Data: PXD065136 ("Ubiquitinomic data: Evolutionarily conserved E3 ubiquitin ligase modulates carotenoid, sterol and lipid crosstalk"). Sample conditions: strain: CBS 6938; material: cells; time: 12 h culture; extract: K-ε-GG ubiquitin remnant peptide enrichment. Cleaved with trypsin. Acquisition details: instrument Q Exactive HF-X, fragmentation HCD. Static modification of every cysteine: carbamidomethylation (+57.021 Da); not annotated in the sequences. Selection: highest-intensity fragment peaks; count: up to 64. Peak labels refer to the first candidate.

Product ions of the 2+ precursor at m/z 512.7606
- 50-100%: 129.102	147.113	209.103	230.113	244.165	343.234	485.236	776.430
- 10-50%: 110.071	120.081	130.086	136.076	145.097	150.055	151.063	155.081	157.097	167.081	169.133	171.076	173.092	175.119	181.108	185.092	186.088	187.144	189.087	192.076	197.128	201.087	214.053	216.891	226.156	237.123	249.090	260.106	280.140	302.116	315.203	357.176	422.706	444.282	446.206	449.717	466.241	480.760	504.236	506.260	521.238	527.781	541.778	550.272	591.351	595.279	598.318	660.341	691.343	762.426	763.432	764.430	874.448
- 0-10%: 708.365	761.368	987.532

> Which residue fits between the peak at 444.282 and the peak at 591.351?
Peak-to-peak difference 147.069; matches phenylalanine (F), residue mass 147.068.

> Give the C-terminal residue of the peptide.
Lysine (K).

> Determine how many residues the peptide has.
Number of residues: 9.

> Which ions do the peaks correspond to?
m/z 120.08: immonium F
m/z 129.10: y1-H2O
m/z 130.09: y1-NH3
m/z 147.11: y1
m/z 185.09: b2-CH4SO
m/z 249.09: b2
m/z 343.23: y3
m/z 444.28: y4
m/z 480.76: prec-CH4SO²⁺
m/z 591.35: y5
m/z 776.43: y7

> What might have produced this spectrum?
TM[Oxidation]GQFTPVK [98%]

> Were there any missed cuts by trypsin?
The peptide contains none.